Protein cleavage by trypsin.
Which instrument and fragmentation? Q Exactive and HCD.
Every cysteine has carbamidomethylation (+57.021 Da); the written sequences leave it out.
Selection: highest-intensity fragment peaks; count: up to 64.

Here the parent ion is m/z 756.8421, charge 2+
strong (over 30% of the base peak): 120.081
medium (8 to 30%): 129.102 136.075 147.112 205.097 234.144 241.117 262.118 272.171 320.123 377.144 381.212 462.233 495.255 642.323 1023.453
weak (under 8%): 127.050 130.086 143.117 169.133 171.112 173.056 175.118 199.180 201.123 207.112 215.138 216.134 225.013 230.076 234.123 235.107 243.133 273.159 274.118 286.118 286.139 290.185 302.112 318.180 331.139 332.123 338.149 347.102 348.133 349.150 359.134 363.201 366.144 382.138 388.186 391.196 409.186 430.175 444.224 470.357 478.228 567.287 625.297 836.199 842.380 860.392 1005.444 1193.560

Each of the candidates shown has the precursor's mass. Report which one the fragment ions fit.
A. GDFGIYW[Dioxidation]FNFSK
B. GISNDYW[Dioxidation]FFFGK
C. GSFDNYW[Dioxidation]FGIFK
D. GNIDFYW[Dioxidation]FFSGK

The peptide is GDFGIYW[Dioxidation]FNFSK (A). The counts of b and y ions that match are 11 for A, 2 for B, 1 for C and 1 for D.

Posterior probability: 0.90
Fragment matches:
147.112 y_1+
234.144 y_2+
381.212 y_3+
495.255 y_4+
642.323 y_5+
860.392 y_6+
1023.453 y_7+
1193.560 y_9+
173.056 b_2+
320.123 b_3+
377.144 b_4+
129.102 y_1-H2O+
130.086 y_1-NH3+
216.134 y_2-H2O+
363.201 y_3-H2O+
478.228 y_4-NH3+
625.297 y_5-NH3+
842.380 y_6-H2O+
1005.444 y_7-H2O+
302.112 b_3-H2O+
359.134 b_4-H2O+
349.150 a_4+
143.117 GI-CO internal
171.112 GI internal
205.097 FG internal
207.112 FS-CO internal
234.123 FN-CO internal
235.107 FS internal
262.118 FN internal
318.180 FGI internal
338.149 W[Dioxidation]F-CO internal
366.144 W[Dioxidation]F internal
382.138 YW[Dioxidation] internal
409.186 FNF internal
120.081 F immonium
136.075 Y immonium